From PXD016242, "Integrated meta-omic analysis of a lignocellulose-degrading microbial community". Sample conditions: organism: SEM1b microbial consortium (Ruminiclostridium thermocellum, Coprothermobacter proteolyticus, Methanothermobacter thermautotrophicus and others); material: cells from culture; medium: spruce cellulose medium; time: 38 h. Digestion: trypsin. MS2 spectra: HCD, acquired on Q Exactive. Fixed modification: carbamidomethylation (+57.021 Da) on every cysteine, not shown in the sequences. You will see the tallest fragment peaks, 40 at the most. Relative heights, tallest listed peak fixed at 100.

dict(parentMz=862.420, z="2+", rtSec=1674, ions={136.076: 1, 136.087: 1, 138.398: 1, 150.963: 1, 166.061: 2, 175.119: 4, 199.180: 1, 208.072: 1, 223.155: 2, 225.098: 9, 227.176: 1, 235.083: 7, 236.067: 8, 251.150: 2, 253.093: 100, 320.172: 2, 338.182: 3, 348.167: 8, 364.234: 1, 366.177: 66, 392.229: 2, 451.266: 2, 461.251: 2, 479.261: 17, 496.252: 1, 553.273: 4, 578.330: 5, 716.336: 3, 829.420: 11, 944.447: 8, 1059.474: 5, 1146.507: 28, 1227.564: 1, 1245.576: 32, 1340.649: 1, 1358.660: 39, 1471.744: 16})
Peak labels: y(1) (175.119), y(2) (338.182), y(4) (496.252), y(5) (553.273), y(6) (716.336), y(7) (829.420), y(8) (944.447), y(9) (1059.474), y(10) (1146.507), y(11) (1245.576), y(12) (1358.660), y(13) (1471.744), b(2) (253.093), b(3) (366.177), b(4) (479.261), b(5) (578.330), y(2)-18 (320.172), y(11)-18 (1227.564), y(12)-18 (1340.649), b(2)-18 (235.083), b(3)-18 (348.167), b(4)-18 (461.251), a(2) (225.098), a(4) (451.266), int. II-28 (199.180), int. HI-28 (223.155), int. II (227.176), int. HI (251.150), int. HII (364.234), imm Y (136.076)
Assignment: DHIIVSDDLYGGTYR
Conf.: confident, 99%
PTMs: none
Molecular formula: C76H114N20O26
Intensity explained: 96%
From protein: Cys/Met metabolism pyridoxal-phosphate-dependent protein (Cthe_2799, A3DJ69)
Residues: 98-112
Taxon: Acetivibrio thermocellus
Precursor neutral mass: 1722.825 Da